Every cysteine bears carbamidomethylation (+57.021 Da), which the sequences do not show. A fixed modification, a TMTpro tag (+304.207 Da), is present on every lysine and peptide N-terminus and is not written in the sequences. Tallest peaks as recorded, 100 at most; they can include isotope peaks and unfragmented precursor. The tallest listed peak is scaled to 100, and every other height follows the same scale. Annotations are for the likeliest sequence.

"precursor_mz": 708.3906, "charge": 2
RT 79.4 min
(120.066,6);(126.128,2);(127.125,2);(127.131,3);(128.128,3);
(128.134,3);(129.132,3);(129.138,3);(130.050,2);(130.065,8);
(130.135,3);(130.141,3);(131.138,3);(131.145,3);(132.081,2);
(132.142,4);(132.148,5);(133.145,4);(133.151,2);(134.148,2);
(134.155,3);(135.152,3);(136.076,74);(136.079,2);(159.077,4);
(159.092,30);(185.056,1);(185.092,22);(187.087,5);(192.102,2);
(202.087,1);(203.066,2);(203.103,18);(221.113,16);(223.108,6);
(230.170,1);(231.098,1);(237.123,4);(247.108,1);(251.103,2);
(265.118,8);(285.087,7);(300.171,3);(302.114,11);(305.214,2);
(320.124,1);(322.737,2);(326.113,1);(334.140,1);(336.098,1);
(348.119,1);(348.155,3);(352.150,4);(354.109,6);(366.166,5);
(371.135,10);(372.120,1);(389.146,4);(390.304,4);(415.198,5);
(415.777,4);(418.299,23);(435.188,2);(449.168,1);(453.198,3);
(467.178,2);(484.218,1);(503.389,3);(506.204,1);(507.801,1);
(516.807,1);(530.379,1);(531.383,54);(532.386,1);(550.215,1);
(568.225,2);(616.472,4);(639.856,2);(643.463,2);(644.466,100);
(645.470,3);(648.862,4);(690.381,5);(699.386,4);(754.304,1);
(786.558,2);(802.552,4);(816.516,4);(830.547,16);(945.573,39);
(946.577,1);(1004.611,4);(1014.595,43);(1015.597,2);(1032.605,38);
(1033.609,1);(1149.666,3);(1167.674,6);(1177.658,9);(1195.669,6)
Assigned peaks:
120.066: y1 +T
221.113: y2 +T
418.299: b1 +L
531.383: b2 +I
644.466: b3 +I
830.547: b4 +W
945.573: b5 +D
1032.605: b6 +S
1195.669: b7 +Y
203.103: y2-H2O
366.166: y3-H2O
453.198: y4-H2O
568.225: y5-H2O
754.304: y6-H2O
1014.595: b6-H2O
1177.658: b7-H2O
390.304: a1
503.389: a2
616.472: a3
802.552: a4
1004.611: a6
1167.674: a7
699.386: precursor-H2O^2
185.056: DS-H2O internal
203.066: DS internal
223.108: SY-CO internal
237.123: YT-CO internal
247.108: YT-H2O internal
251.103: SY internal
265.118: YT internal
300.171: IW internal
302.114: WD internal
334.140: SYT-H2O internal
352.150: SYT internal
371.135: WDS-H2O internal
389.146: WDS internal
415.198: IWD internal
467.178: DSYT internal
136.076: Imm-Y
159.092: Imm-W
305.214: cleaved tag
126.128: tag reporter
127.125: tag reporter
127.131: tag reporter
128.128: tag reporter
128.134: tag reporter
129.132: tag reporter
129.138: tag reporter
130.135: tag reporter
130.141: tag reporter
131.138: tag reporter
131.145: tag reporter
132.142: tag reporter
132.148: tag reporter
133.145: tag reporter
133.151: tag reporter
134.148: tag reporter
134.155: tag reporter
135.152: tag reporter
532.386: b2+i
645.470: b3+i
946.577: b5+i
1015.597: b6-H2O+i
1033.609: b6+i
Proposed peptide: LIIWDSYTT
Chance of being right: 99%
Mods: only the fixed ones
Chemical formula: C61[13C]7H103N11[15N]2O19
Monoisotopic mass: 1414.7669 Da
Mass error: -0.2 ppm
Matched intensity: 85%
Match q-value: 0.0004
Neutral mass: 1414.767 Da
Cleavage: one end was not made by the enzyme
Order not fixed by the main ion series: none

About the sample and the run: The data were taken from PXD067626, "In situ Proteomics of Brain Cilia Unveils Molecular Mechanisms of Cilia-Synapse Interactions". Sample origin: Mus musculus. Streptavidin bead enrichment of biotinylated proteins, on-bead trypsin digestion, TMTpro labelling, pooling, high-pH reversed-phase fractionation (6 or 12 fractions); nanoLC on Accucore C18 with FAIMS on Orbitrap Exploris 480 or Ascend, HCD MS2. Sample details: extract: streptavidin-enriched biotinylated proteins; fraction: fraction 8. Enzyme used for proteolysis: trypsin. Fragmentation mode: HCD.